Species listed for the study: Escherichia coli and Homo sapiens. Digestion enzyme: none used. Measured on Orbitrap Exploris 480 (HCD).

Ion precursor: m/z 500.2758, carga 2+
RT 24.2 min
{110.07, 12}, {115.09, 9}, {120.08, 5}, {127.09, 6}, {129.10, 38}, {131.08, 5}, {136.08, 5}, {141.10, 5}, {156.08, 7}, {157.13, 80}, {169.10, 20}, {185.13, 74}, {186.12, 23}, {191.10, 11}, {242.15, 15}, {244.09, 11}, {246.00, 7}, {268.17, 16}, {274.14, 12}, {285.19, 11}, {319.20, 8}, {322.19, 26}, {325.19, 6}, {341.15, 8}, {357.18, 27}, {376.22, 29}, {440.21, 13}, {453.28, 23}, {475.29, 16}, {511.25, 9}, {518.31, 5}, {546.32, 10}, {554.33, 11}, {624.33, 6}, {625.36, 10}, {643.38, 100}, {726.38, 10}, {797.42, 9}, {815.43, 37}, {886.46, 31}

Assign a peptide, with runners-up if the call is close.
LAGDPAVGKTA
Posterior probability: 99%

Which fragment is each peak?
int. PA-28 (141.10), a2 (157.13), int. PA (169.10), b2 (185.13), int. GK (186.12), y2 (191.10), b3 (242.15), int. AGD (244.09), int. PAV (268.17), int. VGK (285.19), y3 (319.20), y7^2 (322.19), int. PAVG (325.19), int. AGDP (341.15), b4 (357.18), y4 (376.22), int. PAVGK (453.28), y5 (475.29), y6 (546.32), int. PAVGKT (554.33), b7 (624.33), y7-18 (625.36), y7 (643.38), y9-18 (797.42), y9 (815.43), y10 (886.46)